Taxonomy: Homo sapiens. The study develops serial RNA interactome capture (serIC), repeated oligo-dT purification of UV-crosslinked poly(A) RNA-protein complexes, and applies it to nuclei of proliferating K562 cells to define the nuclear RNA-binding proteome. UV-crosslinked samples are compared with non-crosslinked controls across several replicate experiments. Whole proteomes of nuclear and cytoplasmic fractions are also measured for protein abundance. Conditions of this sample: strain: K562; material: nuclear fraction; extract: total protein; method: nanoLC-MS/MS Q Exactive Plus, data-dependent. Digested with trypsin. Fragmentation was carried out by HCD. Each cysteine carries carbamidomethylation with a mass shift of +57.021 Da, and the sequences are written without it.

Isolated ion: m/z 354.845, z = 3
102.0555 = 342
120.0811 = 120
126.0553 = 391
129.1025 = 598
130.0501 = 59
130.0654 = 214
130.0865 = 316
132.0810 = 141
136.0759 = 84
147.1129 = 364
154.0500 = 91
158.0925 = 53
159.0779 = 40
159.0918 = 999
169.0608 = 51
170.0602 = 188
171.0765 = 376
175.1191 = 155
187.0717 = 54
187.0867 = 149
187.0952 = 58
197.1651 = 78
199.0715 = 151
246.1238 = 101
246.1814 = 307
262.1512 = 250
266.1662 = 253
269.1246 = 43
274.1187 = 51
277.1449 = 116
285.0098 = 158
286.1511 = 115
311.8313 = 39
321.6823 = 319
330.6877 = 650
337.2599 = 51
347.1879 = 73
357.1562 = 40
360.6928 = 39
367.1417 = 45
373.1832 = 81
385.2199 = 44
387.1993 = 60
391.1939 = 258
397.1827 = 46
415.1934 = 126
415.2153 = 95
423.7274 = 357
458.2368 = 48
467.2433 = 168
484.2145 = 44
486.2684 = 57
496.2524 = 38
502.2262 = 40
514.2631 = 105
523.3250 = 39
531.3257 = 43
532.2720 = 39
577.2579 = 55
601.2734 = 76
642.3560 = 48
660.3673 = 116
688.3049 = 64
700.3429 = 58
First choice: ESWEREVK
Confidence in the match: 0.99
Modified residues: none | Calculated mass: 1061.5142 Da | Explained intensity: 60% | Bond coverage: 7 of 7 | Taxon: Homo sapiens | Precursor neutral mass: 1061.513 Da | Order taken from the database: none
Ions assigned: 147.1129 y1 | 246.1814 y2 | 531.3257 y4 | 266.1662 y4^2+ | 660.3673 y5 | 330.6877 y5^2+ | 423.7274 y6^2+ | 467.2433 y7^2+ | 311.8313 y7^3+ | 688.3049 b5 | 129.1025 y1-18 | 130.0865 y1-17 | 642.3560 y5-18 | 321.6823 y5-18^2+ | 415.2153 y6-17^2+ | 458.2368 y7-18^2+ | 199.0715 b2-18 | 102.0555 a1 | 246.1238 internal SW-28 | 274.1187 internal SW | 286.1511 internal ER | 385.2199 internal REV | 397.1827 internal ERE-18 | 415.1934 internal ERE | 514.2631 internal EREV | 601.2734 internal WERE | 159.0918 imm W